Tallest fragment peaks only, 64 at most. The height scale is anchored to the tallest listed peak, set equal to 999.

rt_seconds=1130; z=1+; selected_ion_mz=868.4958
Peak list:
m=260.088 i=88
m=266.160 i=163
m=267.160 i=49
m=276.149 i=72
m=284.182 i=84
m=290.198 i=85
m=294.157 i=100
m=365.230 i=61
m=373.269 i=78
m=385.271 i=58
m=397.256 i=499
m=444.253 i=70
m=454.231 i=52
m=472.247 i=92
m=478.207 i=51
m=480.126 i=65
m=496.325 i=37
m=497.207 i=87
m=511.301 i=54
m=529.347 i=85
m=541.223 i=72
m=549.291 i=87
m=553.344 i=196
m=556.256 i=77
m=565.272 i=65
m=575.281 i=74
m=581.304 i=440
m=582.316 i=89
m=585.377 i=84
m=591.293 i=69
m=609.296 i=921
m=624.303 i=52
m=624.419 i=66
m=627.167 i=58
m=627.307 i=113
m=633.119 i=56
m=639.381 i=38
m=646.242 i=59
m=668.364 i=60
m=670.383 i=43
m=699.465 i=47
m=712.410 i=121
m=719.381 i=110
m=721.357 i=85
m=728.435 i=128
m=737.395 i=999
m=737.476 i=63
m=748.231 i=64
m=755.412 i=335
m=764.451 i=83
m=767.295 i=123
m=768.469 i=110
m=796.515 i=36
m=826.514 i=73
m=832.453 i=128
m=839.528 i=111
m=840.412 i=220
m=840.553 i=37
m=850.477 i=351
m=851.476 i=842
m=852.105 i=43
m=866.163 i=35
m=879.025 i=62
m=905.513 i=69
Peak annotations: 397.256 -> y3 +HKI, 496.325 -> y4 +V, 553.344 -> y5 +G, 668.364 -> y6 +D, 755.412 -> y7 +S, 472.247 -> b5, 609.296 -> b6 +H, 737.395 -> b7 +K, 454.231 -> b5-H2O, 591.293 -> b6-H2O, 719.381 -> b7-H2O, 444.253 -> a5, 581.304 -> a6, 850.477 -> precursor-H2O, 851.476 -> precursor-NH3, 260.088 -> internal-SDG, 266.160 -> internal-HK, 294.157 -> internal-GVH, 365.230 -> internal-VHK, 267.160 -> internal-HK isotope, 582.316 -> a6 isotope
Best match: LSDGVHKI, very strong
Formula: C38H65N11O12
Calculated mass: 867.4814 Da
Protein match: Fas apoptotic inhibitory molecule 1 (FAIM, Q9NVQ4)
Protein positions: 12-19
Organism: Homo sapiens
Neutral mass: 867.489 Da
Residues the ladder does not order: none

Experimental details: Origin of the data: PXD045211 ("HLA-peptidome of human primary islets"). Sample: Homo sapiens. Recorded for this sample: material: pancreatic islets; clinical group: non-diabetic donor; treatment: none (untreated); extract: HLA class I-bound peptides (W6/32 immunoprecipitation). Digestion protocol: none (no protease). The experiment used timsTOF SCP as its mass spectrometer.